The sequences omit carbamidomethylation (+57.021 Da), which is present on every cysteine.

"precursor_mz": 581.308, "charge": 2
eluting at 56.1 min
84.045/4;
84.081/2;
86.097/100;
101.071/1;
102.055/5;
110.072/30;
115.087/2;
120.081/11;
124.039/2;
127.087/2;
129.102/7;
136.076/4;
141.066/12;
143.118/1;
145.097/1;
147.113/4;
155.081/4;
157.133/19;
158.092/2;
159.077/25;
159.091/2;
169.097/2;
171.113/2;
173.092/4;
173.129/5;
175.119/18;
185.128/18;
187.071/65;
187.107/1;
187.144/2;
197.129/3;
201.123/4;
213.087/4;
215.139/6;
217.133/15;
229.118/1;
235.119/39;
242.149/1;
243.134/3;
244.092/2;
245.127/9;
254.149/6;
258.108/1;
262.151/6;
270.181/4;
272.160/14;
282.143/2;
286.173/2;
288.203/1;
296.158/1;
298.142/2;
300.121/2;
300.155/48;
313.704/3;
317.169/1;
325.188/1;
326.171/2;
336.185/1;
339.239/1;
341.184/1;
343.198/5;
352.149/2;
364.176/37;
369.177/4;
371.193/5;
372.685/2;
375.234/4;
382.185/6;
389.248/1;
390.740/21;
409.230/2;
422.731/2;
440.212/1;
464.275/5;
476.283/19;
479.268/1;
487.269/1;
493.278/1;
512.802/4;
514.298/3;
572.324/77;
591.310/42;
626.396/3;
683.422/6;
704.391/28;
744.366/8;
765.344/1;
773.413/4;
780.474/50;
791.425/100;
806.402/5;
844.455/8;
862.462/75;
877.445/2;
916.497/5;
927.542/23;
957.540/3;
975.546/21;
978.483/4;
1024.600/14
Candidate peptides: unknown

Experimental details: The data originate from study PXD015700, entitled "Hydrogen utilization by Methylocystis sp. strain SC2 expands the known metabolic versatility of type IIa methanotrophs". The analysed material came from Methylocystis hydrogenophila. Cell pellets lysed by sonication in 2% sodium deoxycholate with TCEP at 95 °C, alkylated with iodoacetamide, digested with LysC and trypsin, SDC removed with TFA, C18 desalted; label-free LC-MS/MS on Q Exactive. Experimental condition: strain: SC2; material: cells. The proteins underwent trypsin digestion. Instrument of acquisition: Q Exactive.